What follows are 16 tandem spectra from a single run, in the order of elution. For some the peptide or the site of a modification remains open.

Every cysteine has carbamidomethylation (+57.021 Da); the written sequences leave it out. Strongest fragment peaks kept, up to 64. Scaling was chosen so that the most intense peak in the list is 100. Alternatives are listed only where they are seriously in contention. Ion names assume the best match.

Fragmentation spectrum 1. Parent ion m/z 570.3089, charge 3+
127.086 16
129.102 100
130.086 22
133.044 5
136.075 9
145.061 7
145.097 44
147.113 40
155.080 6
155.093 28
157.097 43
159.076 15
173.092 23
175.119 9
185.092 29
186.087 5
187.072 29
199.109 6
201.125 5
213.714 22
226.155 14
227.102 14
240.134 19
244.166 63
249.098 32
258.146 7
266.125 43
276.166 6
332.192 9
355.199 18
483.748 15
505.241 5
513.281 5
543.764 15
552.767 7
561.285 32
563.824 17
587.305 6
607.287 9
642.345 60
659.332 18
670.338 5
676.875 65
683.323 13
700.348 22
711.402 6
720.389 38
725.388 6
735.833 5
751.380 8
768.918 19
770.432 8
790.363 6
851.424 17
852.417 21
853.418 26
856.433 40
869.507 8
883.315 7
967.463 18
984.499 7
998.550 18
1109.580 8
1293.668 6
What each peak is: [(147.11, "y1 +K"), (244.17, "y2 +P"), (642.35, "y6"), (770.43, "y7 +K"), (869.51, "y8 +V"), (998.55, "y9 +E"), (563.82, "y10++ +K"), (676.88, "y12++ +PE"), (720.39, "y13++ +S"), (768.92, "y14++ +P"), (173.09, "b2 +AT"), (129.10, "y1-H2O"), (130.09, "y1-NH3"), (226.16, "y2-H2O"), (355.20, "y3-H2O"), (155.08, "b2-H2O"), (145.10, "a2"), (711.40, "internal-PEKEVK")]
Candidate peptides:
* ATPSPEKEVKPATEPK (99%)

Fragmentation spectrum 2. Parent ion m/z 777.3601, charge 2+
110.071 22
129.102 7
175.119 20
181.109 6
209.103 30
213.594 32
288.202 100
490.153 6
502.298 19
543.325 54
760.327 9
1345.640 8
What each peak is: [(175.12, "y1 +R"), (543.33, "y5"), (1345.64, "y12"), (209.10, "b2 +HA"), (181.11, "a2"), (110.07, "imm(H)")]
Candidate peptides:
* HAAEQNNMDPSIAR (60%)

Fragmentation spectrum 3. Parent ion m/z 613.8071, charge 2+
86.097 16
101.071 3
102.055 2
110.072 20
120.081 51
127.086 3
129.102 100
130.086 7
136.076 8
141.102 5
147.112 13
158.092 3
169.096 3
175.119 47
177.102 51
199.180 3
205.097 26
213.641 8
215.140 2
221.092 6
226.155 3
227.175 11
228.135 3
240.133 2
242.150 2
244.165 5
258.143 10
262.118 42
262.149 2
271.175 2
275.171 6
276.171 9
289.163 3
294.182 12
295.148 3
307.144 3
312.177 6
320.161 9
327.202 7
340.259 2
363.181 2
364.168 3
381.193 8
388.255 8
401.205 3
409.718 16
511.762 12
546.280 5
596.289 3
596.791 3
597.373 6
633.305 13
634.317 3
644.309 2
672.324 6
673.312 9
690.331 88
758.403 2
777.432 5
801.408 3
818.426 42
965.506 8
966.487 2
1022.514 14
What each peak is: [(175.12, "y1 +R"), (312.18, "y2 +H"), (546.28, "y4 +SF"), (633.31, "y5 +S"), (690.33, "y6 +G"), (818.43, "y7 +K"), (409.72, "y7++"), (1022.51, "y9 +GF"), (511.76, "y9++"), (205.10, "b2 +GF"), (262.12, "b3 +G"), (158.09, "y1-NH3"), (295.15, "y2-NH3"), (672.32, "y6-H2O"), (401.21, "y7-NH3++"), (177.10, "a2"), (276.17, "internal-FK"), (110.07, "imm(H)"), (120.08, "imm(F)")]
Candidate peptides:
* GFGFKGSSFHR (99%)

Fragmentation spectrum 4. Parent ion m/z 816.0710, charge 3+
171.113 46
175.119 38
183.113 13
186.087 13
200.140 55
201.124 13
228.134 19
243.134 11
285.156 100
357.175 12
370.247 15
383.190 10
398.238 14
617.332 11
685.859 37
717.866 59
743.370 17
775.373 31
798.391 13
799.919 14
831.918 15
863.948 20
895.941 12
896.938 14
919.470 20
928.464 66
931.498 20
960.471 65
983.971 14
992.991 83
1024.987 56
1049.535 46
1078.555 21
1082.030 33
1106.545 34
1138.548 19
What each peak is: [(175.12, "y1 +R"), (717.87, "y11++"), (775.37, "y12++ +D"), (831.92, "y13++ +L"), (895.94, "y14++ +Q"), (960.47, "y15++ +E"), (1024.99, "y16++ +E"), (1138.55, "y18++ +NL"), (171.11, "b2 +VA"), (285.16, "b3 +N"), (398.24, "b4 +L"), (685.86, "y11-CH4SO++"), (743.37, "y12-CH4SO++"), (799.92, "y13-CH4SO++"), (863.95, "y14-CH4SO++"), (928.46, "y15-CH4SO++"), (992.99, "y16-CH4SO++"), (1106.55, "y18-CH4SO++"), (798.39, "b14-NH3++"), (370.25, "a4"), (186.09, "internal-AN"), (200.14, "internal-NL-CO"), (228.13, "internal-NL"), (243.13, "internal-LE"), (357.18, "internal-NLE")]
Candidate peptides:
* VANLEEQLDLETKERNNM[+15.9949]QR (90%)

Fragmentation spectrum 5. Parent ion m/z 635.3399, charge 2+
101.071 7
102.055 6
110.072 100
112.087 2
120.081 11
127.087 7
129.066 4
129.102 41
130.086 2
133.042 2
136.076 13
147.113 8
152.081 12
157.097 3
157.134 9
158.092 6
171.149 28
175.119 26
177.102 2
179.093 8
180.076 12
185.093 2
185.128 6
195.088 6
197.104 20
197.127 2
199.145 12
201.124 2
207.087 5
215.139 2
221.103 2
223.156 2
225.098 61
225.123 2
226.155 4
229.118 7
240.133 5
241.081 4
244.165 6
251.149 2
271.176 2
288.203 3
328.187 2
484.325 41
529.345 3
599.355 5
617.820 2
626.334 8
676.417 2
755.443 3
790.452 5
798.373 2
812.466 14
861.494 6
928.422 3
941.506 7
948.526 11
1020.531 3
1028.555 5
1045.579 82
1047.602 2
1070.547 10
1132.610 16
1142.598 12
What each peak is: [(175.12, "y1 +R"), (288.20, "y2 +L"), (529.35, "y4 +LQ"), (676.42, "y5 +F"), (790.45, "y6 +N"), (861.49, "y7 +A"), (948.53, "y8 +S"), (1045.58, "y9 +P"), (1132.61, "y10 +S"), (225.10, "b2 +HS"), (158.09, "y1-NH3"), (271.18, "y2-NH3"), (1028.56, "y9-NH3"), (207.09, "b2-H2O"), (197.10, "a2"), (626.33, "prec-H2O++"), (157.10, "internal-SP-CO"), (185.09, "internal-SP"), (101.07, "imm(Q)"), (110.07, "imm(H)"), (112.09, "imm(R-NH3)"), (120.08, "imm(F)")]
Candidate peptides:
* HSPSANFLQLR (99%)

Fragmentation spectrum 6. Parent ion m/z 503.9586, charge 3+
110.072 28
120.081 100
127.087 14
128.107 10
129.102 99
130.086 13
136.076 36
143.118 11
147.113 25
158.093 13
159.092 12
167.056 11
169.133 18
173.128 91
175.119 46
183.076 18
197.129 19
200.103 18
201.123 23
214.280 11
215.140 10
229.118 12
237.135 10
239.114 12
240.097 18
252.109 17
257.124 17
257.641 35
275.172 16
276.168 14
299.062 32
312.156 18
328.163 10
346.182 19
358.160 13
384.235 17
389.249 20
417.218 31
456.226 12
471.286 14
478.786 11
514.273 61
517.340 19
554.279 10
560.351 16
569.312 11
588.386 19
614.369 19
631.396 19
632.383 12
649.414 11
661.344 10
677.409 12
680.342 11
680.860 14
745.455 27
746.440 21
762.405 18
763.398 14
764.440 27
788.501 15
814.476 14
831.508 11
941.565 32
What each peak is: [(147.11, "y1 +K"), (517.34, "y4 +ELK"), (745.46, "y6 +DL"), (941.57, "y8 +PV"), (471.29, "y8++"), (200.10, "b2 +AQ"), (328.16, "b3 +Q"), (456.23, "b4 +Q"), (569.31, "b5 +L"), (129.10, "y1-H2O"), (130.09, "y1-NH3"), (183.08, "b2-NH3")]
Candidate peptides:
* AQQQLPVDLELKK (90%)

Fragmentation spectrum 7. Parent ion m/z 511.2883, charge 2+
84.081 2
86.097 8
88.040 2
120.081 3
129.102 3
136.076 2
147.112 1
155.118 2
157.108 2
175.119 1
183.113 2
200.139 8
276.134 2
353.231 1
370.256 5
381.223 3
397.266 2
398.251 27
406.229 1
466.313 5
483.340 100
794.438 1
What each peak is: [(147.11, "y1 +K"), (406.23, "y4 +STA"), (794.44, "y7 +FQI"), (129.10, "y1-H2O"), (200.14, "a2"), (84.08, "imm(K-NH3)"), (86.10, "imm(L/I)"), (120.08, "imm(F)")]
Candidate peptides:
* NIFQISTAK (90%)

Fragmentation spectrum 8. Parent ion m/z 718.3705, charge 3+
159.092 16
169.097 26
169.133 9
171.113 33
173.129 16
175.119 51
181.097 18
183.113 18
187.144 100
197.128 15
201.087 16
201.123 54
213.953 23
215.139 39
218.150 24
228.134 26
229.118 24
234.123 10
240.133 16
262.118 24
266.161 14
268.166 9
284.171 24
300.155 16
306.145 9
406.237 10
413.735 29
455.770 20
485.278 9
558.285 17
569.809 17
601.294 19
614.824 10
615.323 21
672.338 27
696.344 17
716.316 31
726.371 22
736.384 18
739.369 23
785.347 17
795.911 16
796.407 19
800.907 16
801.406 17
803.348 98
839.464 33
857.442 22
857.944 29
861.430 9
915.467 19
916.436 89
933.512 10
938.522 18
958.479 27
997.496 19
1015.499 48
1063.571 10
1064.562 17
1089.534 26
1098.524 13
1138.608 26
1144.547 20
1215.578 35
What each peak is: [(284.17, "y2 +HK"), (601.29, "y5 +ETS"), (716.32, "y6 +D"), (803.35, "y7 +S"), (916.44, "y8 +L"), (1015.50, "y9 +V"), (1144.55, "y10 +E"), (1215.58, "y11 +A"), (169.10, "b2 +AP"), (268.17, "b3 +V"), (726.37, "b7"), (839.46, "b8 +I"), (938.52, "b9 +V"), (1138.61, "b11 +AE"), (569.81, "b11++"), (266.16, "y2-H2O"), (785.35, "y7-H2O"), (997.50, "y9-H2O"), (300.16, "internal-VAE")]
Candidate peptides:
* APVTDKNIVAEVLSDETSHK (90%)

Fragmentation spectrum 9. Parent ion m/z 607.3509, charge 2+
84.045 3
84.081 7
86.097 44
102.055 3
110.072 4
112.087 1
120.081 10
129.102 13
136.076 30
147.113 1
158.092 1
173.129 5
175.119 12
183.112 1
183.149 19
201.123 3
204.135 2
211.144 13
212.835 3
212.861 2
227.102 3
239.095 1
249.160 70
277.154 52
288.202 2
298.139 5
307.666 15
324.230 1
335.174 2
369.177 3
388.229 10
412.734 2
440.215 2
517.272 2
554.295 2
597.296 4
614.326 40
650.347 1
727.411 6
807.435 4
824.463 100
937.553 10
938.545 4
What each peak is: [(175.12, "y1 +R"), (388.23, "y4 +AAA"), (517.27, "y5 +E"), (614.33, "y6 +P"), (307.67, "y6++"), (727.41, "y7 +L"), (824.46, "y8 +P"), (412.73, "y8++"), (937.55, "y9 +I"), (277.15, "b2 +IY"), (158.09, "y1-NH3"), (597.30, "y6-NH3"), (807.44, "y8-NH3"), (249.16, "a2"), (183.15, "internal-IP-CO"), (211.14, "internal-IP"), (227.10, "internal-PE"), (298.14, "internal-PEA"), (324.23, "internal-IPL"), (369.18, "internal-PEAA"), (440.22, "internal-PEAAA"), (84.05, "imm(E-H2O)"), (86.10, "imm(L/I)"), (102.06, "imm(E)"), (112.09, "imm(R-NH3)"), (136.08, "imm(Y)")]
Candidate peptides:
* IYIPLPEAAAR (99%)

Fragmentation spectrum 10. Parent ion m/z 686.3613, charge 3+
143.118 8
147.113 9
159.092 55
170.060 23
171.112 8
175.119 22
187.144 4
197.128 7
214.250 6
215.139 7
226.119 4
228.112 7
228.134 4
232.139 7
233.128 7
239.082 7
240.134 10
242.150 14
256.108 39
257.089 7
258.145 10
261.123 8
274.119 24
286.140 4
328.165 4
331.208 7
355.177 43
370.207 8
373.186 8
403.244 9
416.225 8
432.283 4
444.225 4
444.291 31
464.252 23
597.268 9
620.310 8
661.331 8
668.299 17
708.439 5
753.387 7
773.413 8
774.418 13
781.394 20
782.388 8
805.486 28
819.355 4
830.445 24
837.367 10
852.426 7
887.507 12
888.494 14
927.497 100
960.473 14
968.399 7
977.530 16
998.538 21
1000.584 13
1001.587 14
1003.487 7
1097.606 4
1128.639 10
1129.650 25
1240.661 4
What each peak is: [(175.12, "y1 +R"), (960.47, "y8"), (228.13, "b3 +AGV"), (773.41, "b8"), (830.45, "b9 +G"), (1097.61, "b12 +IGP")]
Candidate peptides:
* AGVDVFAIGIGPNVDSQELR (90%)

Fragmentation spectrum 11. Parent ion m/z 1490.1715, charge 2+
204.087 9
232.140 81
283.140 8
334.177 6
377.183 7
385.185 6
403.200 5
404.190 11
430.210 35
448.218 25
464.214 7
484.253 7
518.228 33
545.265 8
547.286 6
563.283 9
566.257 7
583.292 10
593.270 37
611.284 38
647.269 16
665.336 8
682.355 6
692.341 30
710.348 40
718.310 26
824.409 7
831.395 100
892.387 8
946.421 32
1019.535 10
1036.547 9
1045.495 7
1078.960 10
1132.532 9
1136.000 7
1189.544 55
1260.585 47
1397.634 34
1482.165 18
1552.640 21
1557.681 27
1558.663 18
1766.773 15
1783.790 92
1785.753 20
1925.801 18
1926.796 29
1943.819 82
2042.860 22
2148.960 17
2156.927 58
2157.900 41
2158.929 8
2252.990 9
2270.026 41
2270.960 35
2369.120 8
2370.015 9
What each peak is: [(232.14, "y2 +GR"), (404.19, "y4 +GD"), (518.23, "y5 +N"), (647.27, "y6 +E"), (718.31, "y7 +A"), (831.40, "y8 +L"), (946.42, "y9 +D"), (1045.50, "y10 +V"), (1132.53, "y11 +S"), (1189.54, "y12 +G"), (1260.59, "y13 +A"), (1397.63, "y14 +H"), (1557.68, "y15 +C"), (1783.79, "y17 +PE"), (892.39, "y17++"), (1943.82, "y18 +C"), (2042.86, "y19 +V"), (2156.93, "y20 +N"), (1078.96, "y20++"), (2270.03, "y21 +I"), (377.18, "b4"), (448.22, "b5 +A"), (611.28, "b6 +Y"), (710.35, "b7 +V"), (1036.55, "b10 +INV"), (2148.96, "b20"), (1766.77, "y17-NH3"), (1925.80, "y18-H2O"), (1926.80, "y18-NH3"), (2252.99, "y21-NH3"), (430.21, "b5-H2O"), (593.27, "b6-H2O"), (692.34, "b7-H2O"), (1019.54, "b10-NH3"), (583.29, "a6"), (682.36, "a7"), (334.18, "internal-AYV")]
Candidate peptides:
* GAFTAYVINVCPECHAGSVDLAENGDGR (99%)

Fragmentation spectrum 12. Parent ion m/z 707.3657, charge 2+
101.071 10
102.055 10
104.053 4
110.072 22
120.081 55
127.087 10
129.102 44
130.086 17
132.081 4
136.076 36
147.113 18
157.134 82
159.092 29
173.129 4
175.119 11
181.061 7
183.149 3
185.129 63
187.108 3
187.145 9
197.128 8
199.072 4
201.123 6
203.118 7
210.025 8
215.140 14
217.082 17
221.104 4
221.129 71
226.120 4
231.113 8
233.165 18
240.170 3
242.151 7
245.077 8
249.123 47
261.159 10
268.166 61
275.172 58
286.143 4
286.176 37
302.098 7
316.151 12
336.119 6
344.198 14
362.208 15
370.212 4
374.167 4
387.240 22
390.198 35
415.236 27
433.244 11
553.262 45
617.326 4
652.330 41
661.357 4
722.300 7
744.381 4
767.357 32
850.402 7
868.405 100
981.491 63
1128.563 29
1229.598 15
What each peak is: [(147.11, "y1 +K"), (275.17, "y3 +GA"), (390.20, "y4 +D"), (553.26, "y5 +Y"), (652.33, "y6 +V"), (767.36, "y7 +D"), (868.41, "y8 +T"), (981.49, "y9 +I"), (1128.56, "y10 +F"), (1229.60, "y11 +T"), (185.13, "b2 +AL"), (286.18, "b3 +T"), (433.24, "b4 +F"), (129.10, "y1-H2O"), (130.09, "y1-NH3"), (201.12, "y2-NH3"), (850.40, "y8-H2O"), (268.17, "b3-H2O"), (415.24, "b4-H2O"), (157.13, "a2"), (187.15, "internal-LT-CO"), (197.13, "internal-LT-H2O"), (199.07, "internal-TD-H2O"), (215.14, "internal-LT"), (217.08, "internal-TD"), (221.13, "internal-TF-CO"), (231.11, "internal-TF-H2O"), (233.17, "internal-FI-CO"), (249.12, "internal-TF"), (261.16, "internal-FI"), (316.15, "internal-TDV"), (336.12, "internal-YDG"), (344.20, "internal-LTF-H2O"), (362.21, "internal-LTF"), (120.08, "imm(F)"), (136.08, "imm(Y)")]
Candidate peptides:
* ALTFITDVYDGAK (99%)

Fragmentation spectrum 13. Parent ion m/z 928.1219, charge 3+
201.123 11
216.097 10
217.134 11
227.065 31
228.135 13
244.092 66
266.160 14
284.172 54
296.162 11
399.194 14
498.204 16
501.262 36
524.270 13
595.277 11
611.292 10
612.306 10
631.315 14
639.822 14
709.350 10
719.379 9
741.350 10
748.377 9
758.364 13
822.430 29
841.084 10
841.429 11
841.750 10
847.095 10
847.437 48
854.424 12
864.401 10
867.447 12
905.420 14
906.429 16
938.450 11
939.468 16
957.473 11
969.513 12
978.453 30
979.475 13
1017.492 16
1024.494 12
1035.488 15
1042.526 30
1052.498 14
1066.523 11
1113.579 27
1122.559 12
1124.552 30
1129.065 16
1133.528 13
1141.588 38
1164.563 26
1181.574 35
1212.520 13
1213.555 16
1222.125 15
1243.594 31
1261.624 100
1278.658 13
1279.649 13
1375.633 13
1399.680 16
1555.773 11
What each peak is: [(284.17, "y2 +HK"), (399.19, "y3 +D"), (741.35, "y6 +NVE"), (854.42, "y7 +L"), (1017.49, "y8 +Y"), (1164.56, "y9 +F"), (1261.62, "y10 +P"), (631.32, "y10++"), (1122.56, "y19++"), (847.10, "y22+++ +PPT"), (244.09, "b2 +DQ"), (266.16, "y2-H2O"), (1243.59, "y10-H2O"), (227.07, "b2-NH3"), (216.10, "a2"), (296.16, "internal-PPT"), (524.27, "internal-PPTLD")]
Candidate peptides:
* DQPPTLDANLYGVHPFYLNVEDHK (90%)

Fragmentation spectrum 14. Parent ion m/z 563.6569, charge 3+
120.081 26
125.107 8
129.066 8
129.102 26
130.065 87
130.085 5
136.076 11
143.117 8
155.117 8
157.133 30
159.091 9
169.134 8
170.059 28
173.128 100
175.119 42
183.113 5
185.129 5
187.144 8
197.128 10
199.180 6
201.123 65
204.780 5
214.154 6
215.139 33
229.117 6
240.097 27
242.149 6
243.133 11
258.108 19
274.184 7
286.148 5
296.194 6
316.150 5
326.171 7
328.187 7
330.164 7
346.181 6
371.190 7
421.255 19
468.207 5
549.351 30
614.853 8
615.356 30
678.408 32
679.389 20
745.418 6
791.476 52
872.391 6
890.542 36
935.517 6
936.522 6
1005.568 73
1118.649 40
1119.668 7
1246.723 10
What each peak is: [(175.12, "y1 +R"), (274.18, "y2 +V"), (421.26, "y3 +F"), (549.35, "y4 +K"), (791.48, "y6 +IE"), (890.54, "y7 +V"), (1005.57, "y8 +D"), (1118.65, "y9 +L"), (1246.72, "y10 +Q"), (201.12, "b2 +LS"), (614.85, "y10-H2O++"), (183.11, "b2-H2O"), (296.19, "b3-H2O"), (173.13, "a2"), (214.15, "internal-QL-CO"), (215.14, "internal-LE-CO"), (229.12, "internal-LD"), (240.10, "internal-EQ-H2O"), (242.15, "internal-QL"), (243.13, "internal-LE"), (258.11, "internal-EQ"), (328.19, "internal-LDV"), (330.16, "internal-SLE"), (371.19, "internal-LEQ"), (120.08, "imm(F)")]
Candidate peptides:
* LSLEQLDVIEKFVR (99%)

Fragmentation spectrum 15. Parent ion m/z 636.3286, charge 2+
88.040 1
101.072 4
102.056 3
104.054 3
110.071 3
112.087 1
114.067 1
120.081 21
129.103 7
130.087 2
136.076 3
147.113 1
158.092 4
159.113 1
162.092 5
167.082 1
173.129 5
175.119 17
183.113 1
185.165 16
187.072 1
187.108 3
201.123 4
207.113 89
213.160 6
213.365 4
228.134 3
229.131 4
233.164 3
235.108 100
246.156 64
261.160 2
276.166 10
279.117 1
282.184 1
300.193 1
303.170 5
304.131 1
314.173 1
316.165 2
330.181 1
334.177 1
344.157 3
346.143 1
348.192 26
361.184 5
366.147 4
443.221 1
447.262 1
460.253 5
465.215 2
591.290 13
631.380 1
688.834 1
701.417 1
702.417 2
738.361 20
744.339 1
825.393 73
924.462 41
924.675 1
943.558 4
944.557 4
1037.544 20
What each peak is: [(175.12, "y1 +R"), (246.16, "y2 +A"), (361.18, "y3 +D"), (460.25, "y4 +V"), (591.29, "y5 +M"), (738.36, "y6 +F"), (825.39, "y7 +S"), (924.46, "y8 +V"), (1037.54, "y9 +L"), (235.11, "b2 +SF"), (348.19, "b3 +L"), (447.26, "b4 +V"), (158.09, "y1-NH3"), (229.13, "y2-NH3"), (344.16, "y3-NH3"), (443.22, "y4-NH3"), (330.18, "b3-H2O"), (207.11, "a2"), (159.11, "internal-VS-CO"), (185.17, "internal-LV-CO"), (187.07, "internal-DA"), (187.11, "internal-VS"), (213.16, "internal-LV"), (233.16, "internal-FL-CO"), (261.16, "internal-FL"), (279.12, "internal-FM"), (282.18, "internal-LVS-H2O"), (300.19, "internal-LVS"), (316.17, "internal-VSF-H2O"), (334.18, "internal-VSF"), (346.14, "internal-MVD"), (366.15, "internal-SFM"), (465.22, "internal-VSFM"), (88.04, "imm(D)"), (104.05, "imm(M)"), (112.09, "imm(R-NH3)"), (120.08, "imm(F)")]
Candidate peptides:
* SFLVSFMVDAR (99%)

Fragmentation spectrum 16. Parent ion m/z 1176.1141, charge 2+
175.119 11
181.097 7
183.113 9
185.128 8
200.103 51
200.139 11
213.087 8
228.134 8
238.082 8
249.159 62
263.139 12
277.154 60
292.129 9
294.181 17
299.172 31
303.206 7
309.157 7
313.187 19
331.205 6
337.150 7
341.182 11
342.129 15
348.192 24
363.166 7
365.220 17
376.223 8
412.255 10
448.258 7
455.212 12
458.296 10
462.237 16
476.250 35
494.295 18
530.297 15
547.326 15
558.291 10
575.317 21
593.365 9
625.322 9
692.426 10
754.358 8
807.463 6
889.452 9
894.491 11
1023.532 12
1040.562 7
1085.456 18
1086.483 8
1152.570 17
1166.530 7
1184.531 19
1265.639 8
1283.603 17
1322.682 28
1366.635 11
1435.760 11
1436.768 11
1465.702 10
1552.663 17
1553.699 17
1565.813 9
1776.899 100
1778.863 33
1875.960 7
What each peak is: [(294.18, "y2 +FK"), (494.30, "y4 +TV"), (593.37, "y5 +V"), (692.43, "y6 +V"), (807.46, "y7 +D"), (894.49, "y8 +S"), (1023.53, "y9 +E"), (1152.57, "y10 +E"), (1322.68, "y12 +GL"), (1435.76, "y13 +L"), (1776.90, "y16 +PDE"), (1875.96, "y17 +V"), (277.15, "b2 +YI"), (348.19, "b3 +A"), (476.25, "b4 +Q"), (575.32, "b5 +V"), (376.22, "y3-NH3"), (558.29, "b5-NH3"), (249.16, "a2"), (448.26, "a4"), (547.33, "a5"), (185.13, "internal-IA"), (200.10, "internal-AQ"), (200.14, "internal-QV-CO"), (213.09, "internal-PD"), (228.13, "internal-QV"), (299.17, "internal-AQV"), (313.19, "internal-IAQ"), (342.13, "internal-PDE"), (412.26, "internal-IAQV"), (455.21, "internal-PDEL"), (625.32, "internal-PDELGL"), (1436.77, "y13 13C")]
Candidate peptides:
* YIAQVPDELGLEESDVVTVFK (90%)

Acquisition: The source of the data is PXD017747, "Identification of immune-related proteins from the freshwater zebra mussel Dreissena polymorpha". Organism of origin: Dreissena polymorpha. The study looks for immune proteins of the zebra mussel Dreissena polymorpha by exposing pooled hemolymph ex vivo for 4 h to the protozoan Cryptosporidium parvum or to RNA poly I:C (a virus mimic), against unexposed controls. Hemocytes and plasma were analysed separately by label-free shotgun proteomics, with five replicates per condition and compartment. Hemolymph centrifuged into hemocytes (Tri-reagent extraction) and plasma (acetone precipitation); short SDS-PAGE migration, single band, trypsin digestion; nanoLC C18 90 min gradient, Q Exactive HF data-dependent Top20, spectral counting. Digestion was done with trypsin. Acquired on Q Exactive HF.